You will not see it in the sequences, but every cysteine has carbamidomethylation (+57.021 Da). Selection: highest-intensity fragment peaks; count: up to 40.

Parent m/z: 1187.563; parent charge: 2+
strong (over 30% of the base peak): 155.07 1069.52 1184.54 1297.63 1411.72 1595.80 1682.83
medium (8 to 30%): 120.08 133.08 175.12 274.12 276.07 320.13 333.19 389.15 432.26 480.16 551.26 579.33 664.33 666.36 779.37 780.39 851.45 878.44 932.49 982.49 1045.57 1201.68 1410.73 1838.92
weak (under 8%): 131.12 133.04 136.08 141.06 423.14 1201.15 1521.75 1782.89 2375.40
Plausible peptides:
- LCDFGVSGQLIDSMANSFVGTR (99%)
Molecular formula: C101H160N28O34S2
Intensity explained: 72%
Bonds covered: 16 of 21
Neutral mass: 2373.111 Da
Assigned peaks: imm. F = 120.08, imm. C(cam) = 133.04, y1 = 175.12, b2 = 274.12, internal CD = 276.07, internal DFG = 320.13, y3 = 333.19, b3 = 389.15, internal CDF = 423.14, y4 = 432.26, internal CDFG = 480.16, y5 = 579.33, y6 = 666.36, y8 = 851.45, y9 = 982.49, y10 = 1069.52, y11 = 1184.54, y12 = 1297.63, y13 = 1410.73, y14-NH3 = 1521.75, y15 = 1595.80, y16 = 1682.83, y18 = 1838.92

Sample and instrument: The sample was obtained from Homo sapiens. Proximity-labelling proteomics to find proteins interacting with the Kv1.3 potassium channel in Jurkat T cells. TurboID was fused to the N or C terminus of Kv1.3, or to a C-terminal fusion lacking the PDZ-binding motif, and stably expressed. Biotinylated proteins (streptavidin pull-down) and whole-cell proteomes were compared with untransduced control cells (n=3 per group). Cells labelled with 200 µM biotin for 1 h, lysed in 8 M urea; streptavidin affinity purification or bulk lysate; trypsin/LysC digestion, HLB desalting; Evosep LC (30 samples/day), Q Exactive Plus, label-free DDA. The sample: strain: Jurkat clone E6-1; material: cells; medium: RPMI-1640 with 10% FBS. The protease used was trypsin. Multiply charged fragments may be listed at their singly charged m/z, since the data were charge-deconvoluted.